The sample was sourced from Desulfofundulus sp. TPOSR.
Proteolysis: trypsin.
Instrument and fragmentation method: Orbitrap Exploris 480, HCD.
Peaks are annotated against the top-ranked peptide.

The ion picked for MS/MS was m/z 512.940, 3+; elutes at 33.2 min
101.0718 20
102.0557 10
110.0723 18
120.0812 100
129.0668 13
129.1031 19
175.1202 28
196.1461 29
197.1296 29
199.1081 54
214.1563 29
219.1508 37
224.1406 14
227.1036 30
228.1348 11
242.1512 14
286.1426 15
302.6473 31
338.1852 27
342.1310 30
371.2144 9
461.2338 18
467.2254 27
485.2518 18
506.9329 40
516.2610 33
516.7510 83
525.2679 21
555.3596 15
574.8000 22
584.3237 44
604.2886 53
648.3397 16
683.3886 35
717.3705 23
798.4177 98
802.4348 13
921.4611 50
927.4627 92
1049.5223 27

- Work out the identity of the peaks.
  175.12: y1 +R; 338.19: y2 +Y; 467.23: y3 +E; 604.29: y4 +H; 302.65: y4++; 717.37: y5 +L; 921.46: y7 +GF; 461.23: y7++; 1049.52: y8 +Q; 525.27: y8++; 574.80: y9++ +V; 648.34: y10++ +F; 242.15: b2 +QI; 516.26: y8-H2O++; 516.75: y8-NH3++; 224.14: b2-H2O; 371.21: b3-H2O; 802.43: b7-H2O; 101.07: a1; 214.16: a2; 506.93: precursor-H2O+++; 228.13: internal VQ; 102.06: imm(E); 110.07: imm(H); 120.08: imm(F)

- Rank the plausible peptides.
  QIFVQGFLHEYR (0.99)

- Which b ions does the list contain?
  b2.